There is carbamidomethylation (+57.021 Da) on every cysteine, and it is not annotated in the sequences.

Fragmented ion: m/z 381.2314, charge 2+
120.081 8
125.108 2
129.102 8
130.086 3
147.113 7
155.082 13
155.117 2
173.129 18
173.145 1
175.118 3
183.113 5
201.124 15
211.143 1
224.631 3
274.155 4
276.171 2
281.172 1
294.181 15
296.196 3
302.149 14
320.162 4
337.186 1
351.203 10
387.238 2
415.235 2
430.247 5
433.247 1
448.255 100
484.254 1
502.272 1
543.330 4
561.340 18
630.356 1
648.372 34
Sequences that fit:
#1 ISLPGFK | 99%
PTMs: none | Elemental formula: C37H60N8O9 | Monoisotopic mass: 760.4483 Da | Precursor error: -0.1 ppm | Matched intensity: 92% | Observed mass: 760.448 Da | Stretches of unproven order: none
Interpreted peaks:
120.081 8 F immonium
125.108 2 n/a
129.102 8 y(1)-H2O
130.086 3 y(1)-NH3
147.113 7 y(1)
155.082 13 internal-PG
155.117 2 n/a
173.129 18 a(2)
173.145 1 n/a
175.118 3 n/a
183.113 5 b(2)-H2O
201.124 15 b(2)
211.143 1 internal-LP
224.631 3 y(4)++
274.155 4 n/a
276.171 2 y(2)-H2O
281.172 1 y(5)++
294.181 15 y(2)
296.196 3 b(3)-H2O
302.149 14 internal-PGF
320.162 4 n/a
337.186 1 n/a
351.203 10 y(3)
387.238 2 n/a
415.235 2 internal-LPGF
430.247 5 y(4)-H2O
433.247 1 n/a
448.255 100 y(4)
484.254 1 n/a
502.272 1 n/a
543.330 4 n/a
561.340 18 y(5)
630.356 1 y(6)-H2O
648.372 34 y(6)

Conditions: Digestion: trypsin. These spectra were measured on Q Exactive.